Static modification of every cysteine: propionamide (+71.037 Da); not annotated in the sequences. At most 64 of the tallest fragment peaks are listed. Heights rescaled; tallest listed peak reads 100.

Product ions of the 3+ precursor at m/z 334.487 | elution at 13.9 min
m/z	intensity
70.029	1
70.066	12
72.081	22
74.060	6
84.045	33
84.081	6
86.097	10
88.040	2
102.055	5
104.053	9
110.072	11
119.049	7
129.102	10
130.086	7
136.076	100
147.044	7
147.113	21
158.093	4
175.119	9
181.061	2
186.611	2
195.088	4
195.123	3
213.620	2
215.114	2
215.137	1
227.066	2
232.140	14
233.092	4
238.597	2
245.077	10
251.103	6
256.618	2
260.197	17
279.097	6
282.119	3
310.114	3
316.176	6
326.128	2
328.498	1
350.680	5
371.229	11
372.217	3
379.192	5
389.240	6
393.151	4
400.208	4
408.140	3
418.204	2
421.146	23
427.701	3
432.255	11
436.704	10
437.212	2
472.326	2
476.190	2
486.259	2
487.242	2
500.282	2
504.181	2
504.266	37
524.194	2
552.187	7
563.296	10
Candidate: EDGHMVTGR 99%
Modifications: none; Elemental formula: C39H64N14O15S; Backbone bonds with an ion: 7 of 8; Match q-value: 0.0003; Protein match: Mitochondrial amidoxime reducing component 2 (MTARC2, Q1LZH1); Residues: 98-106; Residues whose order the peaks leave open: V6-T7
Fragment matches: y_1 = 175.119; y_2 = 232.140; y_4 = 432.255; y_5 = 563.296; y_6(2+) = 350.680; y_7(2+) = 379.192; y_8(2+) = 436.704; b_2 = 245.077; y_1-17 = 158.093; y_2-17 = 215.114; y_8-18(2+) = 427.701; b_2-18 = 227.066; b_4-18 = 421.146; b_5-18 = 552.187; b_6-18(2+) = 326.128; a_1 = 102.055; int DGH = 310.114; imm. V = 72.081; imm. T = 74.060; imm. E-18 = 84.045; imm. D = 88.040; imm. M = 104.053; imm. H = 110.072

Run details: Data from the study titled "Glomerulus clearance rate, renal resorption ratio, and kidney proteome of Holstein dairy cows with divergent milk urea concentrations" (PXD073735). Organism of origin: Bos taurus. Sample details: strain: German Holstein; material: kidney cortex and medulla; medium: total mixed ration, 15% crude protein. Enzyme: trypsin. Instrument | Q Exactive HF.